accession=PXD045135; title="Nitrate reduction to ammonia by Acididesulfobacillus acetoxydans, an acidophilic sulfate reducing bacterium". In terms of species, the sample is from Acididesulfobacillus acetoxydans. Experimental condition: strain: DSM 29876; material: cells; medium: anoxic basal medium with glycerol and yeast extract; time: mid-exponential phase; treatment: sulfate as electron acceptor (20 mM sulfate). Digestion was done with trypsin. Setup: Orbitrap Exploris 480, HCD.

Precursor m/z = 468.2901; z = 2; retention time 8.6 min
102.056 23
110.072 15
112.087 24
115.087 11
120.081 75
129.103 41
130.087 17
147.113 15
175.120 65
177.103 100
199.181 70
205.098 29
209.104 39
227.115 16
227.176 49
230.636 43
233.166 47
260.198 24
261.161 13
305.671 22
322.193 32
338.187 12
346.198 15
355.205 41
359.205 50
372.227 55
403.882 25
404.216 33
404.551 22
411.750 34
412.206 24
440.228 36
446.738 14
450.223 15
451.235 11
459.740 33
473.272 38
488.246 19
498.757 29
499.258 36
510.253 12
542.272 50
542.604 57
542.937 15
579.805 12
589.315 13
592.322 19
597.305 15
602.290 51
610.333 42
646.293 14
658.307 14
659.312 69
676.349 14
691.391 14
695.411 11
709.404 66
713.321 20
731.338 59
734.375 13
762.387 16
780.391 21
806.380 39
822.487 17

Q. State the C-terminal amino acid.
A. Lysine, symbol K.

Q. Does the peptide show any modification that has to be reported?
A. No, nothing to report.

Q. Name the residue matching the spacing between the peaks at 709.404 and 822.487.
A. The spacing comes out at 113.083. That corresponds to leucine or isoleucine (L/I), residue mass 113.084.

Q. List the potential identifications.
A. ILVHTPGAK (prob. 99%)

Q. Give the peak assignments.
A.
immonium H	110.072
y1-H2O	129.103
y1-NH3	130.087
y1	147.113
a2	199.181
b2	227.176
y6^2	305.671
internal VHT	338.187
y7-H2O^2	346.198
y7^2	355.205
y4	372.227
y8^2	411.750
y5	473.272
y6-H2O	592.322
y6	610.333
y7-H2O	691.391
y7	709.404
y8	822.487
Probably co-isolated: GFENEPSR, charge 2, m/z 468.22; its peaks: y1 175.120, b2 205.098, y3 359.205, y4 488.246, y5 602.290, y6 731.338